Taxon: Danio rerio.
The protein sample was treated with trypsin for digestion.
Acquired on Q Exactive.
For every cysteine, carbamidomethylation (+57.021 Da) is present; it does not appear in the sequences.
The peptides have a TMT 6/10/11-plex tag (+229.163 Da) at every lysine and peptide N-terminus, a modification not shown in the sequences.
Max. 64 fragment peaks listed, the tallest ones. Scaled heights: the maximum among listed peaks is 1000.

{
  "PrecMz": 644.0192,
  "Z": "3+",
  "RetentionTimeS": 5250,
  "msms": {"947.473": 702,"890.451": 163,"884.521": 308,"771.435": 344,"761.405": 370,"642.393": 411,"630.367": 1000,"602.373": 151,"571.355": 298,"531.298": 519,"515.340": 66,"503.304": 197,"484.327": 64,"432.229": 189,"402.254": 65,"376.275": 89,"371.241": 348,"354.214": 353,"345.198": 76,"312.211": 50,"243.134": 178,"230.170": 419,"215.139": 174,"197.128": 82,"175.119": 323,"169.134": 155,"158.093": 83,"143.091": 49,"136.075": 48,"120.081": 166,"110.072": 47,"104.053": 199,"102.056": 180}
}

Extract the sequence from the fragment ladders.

Precursor m/z = 644.0192, charge = 3+, neutral mass = 1929.036 Da.

From the C-terminus, the y series, with water plus one proton (19.018) as its origin:
y1 175.119: +156.101 = R
y3 371.241: +196.122 = a gap consistent with P + V
y4 484.327: +113.086 = L/I
y5 571.355: +87.028 = S
y6 642.393: +71.038 = A
y7 771.435: +129.042 = E
y8 884.521: +113.086 = L/I
From the final y ion to the whole peptide (MH+): 1045.52 = a gap, left open

Series: b; read from: N-terminus; start: a proton (1.007):
b1 345.198: +344.191 = D with the terminal +229.16
b2 432.229: +87.031 = S
b3 531.298: +99.069 = V
b4 630.367: +99.069 = V
b5 761.405: +131.038 = M
b6 890.451: +129.046 = E
b7 947.473: +57.022 = G

The complement of y 884.521 lies 99.06 from b 947.473: V

What the steps support is DSVVMEGVLEASL[gap 196.122]R; they leave the rest open. Mass does not tell L from I, so L stands for either.

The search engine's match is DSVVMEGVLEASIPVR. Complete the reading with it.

Gap 196.122 -> PV (196.121)
The peptide's calculated mass is 1929.044 Da.

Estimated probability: 0.99
Ion assignments: 102.06 E immonium | 104.05 M immonium | 158.09 y1-NH3 | 169.13 PV-CO internal | 175.12 y1 | 197.13 PV internal | 215.14 LE-CO internal | 230.17 cleaved tag | 243.13 LE internal | 345.20 b1 | 354.21 y3-NH3 | 371.24 y3 | 432.23 b2 | 484.33 y4 | 503.30 a3 | 531.30 b3 | 571.36 y5 | 602.37 a4 | 630.37 b4 | 642.39 y6 | 761.41 b5 | 771.44 y7 | 884.52 y8 | 890.45 b6 | 947.47 b7